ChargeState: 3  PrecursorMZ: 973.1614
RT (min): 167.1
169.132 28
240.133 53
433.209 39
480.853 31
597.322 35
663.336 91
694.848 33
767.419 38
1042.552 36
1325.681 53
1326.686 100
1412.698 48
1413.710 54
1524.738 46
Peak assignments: y5 597.322, y7 +GI 767.419, y9 +FQ 1042.552, y12²⁺ +PGE 663.336, y13 +S 1412.698, b9²⁺ 433.209, b15-H2O²⁺ 694.848, y13 M+1 1413.710
Peptide call: EHGGGSIINVASINGVSPGEFQGIYSVTK (possible, 60%) / something else (possible, 40%)
Measured neutral mass: 2916.462 Da

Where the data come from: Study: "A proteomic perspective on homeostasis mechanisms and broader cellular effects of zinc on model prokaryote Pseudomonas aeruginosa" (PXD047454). Taxonomy: Pseudomonas aeruginosa PAO1. Sample details: material: cells; medium: M9 minimal medium; time: 16 h (mid-log phase). The digest was prepared with trypsin. MS/MS acquired on Q Exactive.